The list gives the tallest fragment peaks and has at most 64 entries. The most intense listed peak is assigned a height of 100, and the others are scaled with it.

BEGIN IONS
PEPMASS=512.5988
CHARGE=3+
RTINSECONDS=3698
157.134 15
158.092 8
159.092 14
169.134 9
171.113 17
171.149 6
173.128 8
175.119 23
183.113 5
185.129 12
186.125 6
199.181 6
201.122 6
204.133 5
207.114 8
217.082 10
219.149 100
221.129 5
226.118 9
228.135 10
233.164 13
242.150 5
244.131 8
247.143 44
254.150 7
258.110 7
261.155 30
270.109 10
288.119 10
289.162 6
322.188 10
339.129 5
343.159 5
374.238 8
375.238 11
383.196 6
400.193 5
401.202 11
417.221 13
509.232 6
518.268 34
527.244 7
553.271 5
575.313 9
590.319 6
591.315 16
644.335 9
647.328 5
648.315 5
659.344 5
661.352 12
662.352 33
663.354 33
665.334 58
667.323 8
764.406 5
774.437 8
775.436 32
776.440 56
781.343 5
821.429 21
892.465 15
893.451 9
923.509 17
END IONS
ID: VAEGSTVAGVFTQNR (0.99)
Elemental formula: C65H106N20O23; Calculated mass: 1534.7740 Da; Mass error: +0.4 ppm; Matched intensity: 26%; Observed mass: 1534.775 Da; Order taken from the database: V1-A2, E3-V7
Fragment assignments: {"158.09": "y1-NH3", "171.11": "b2", "175.12": "y1", "228.14": "int VAG", "258.11": "int AEG", "289.16": "y2", "400.19": "y3-NH3", "417.22": "y3", "518.27": "y4", "527.24": "b6-H2O", "647.33": "y5-H2O", "648.32": "y5-NH3", "665.33": "y5", "764.41": "y6", "821.43": "y7", "892.47": "y8"}

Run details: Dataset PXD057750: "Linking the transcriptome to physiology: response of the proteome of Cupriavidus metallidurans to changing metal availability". Sample species: Cupriavidus metallidurans CH34. Experimental condition: medium: Tris-buffered mineral salt medium with sodium gluconate. Proteins were proteolysed with trypsin. Spectra from Orbitrap Exploris 480, fragmentation method HCD.